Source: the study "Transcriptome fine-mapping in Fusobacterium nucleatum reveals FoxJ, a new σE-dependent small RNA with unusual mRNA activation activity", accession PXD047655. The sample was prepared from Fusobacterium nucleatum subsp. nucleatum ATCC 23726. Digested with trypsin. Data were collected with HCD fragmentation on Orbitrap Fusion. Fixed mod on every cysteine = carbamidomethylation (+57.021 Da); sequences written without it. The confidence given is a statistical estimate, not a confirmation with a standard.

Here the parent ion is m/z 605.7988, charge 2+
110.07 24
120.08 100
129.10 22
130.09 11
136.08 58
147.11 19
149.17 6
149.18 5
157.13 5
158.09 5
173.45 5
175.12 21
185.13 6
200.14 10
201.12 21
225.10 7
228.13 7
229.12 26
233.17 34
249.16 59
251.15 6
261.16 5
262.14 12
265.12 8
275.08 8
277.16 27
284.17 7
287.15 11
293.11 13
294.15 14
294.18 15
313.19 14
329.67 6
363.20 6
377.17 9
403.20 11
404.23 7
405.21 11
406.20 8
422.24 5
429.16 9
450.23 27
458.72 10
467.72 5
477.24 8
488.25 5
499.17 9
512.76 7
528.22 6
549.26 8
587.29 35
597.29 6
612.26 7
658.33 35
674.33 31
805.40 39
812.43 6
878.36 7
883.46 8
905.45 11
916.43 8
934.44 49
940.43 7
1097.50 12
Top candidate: LYEFAHSTSR - confident, 99%
Error: +4.3 ppm | Matched intensity: 59% | Bonds covered: 8 of 9 | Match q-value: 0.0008 | Organism: Fusobacterium nucleatum | Neutral mass: 1209.583 Da
Ions assigned:
- y1, 175.12
- y3, 363.20
- y4, 450.23
- y5, 587.29
- y5^2, 294.15
- y6, 658.33
- y6^2, 329.67
- y7, 805.40
- y7^2, 403.20
- y8, 934.44
- y8^2, 467.72
- y9, 1097.50
- y9^2, 549.26
- b2, 277.16
- b3, 406.20
- y1-17, 158.09
- y8-18, 916.43
- y8-18^2, 458.72
- a2, 249.16
- int HS, 225.10
- int YE-28, 265.12
- int YE, 293.11
- immonium H, 110.07
- immonium F, 120.08
- immonium Y, 136.08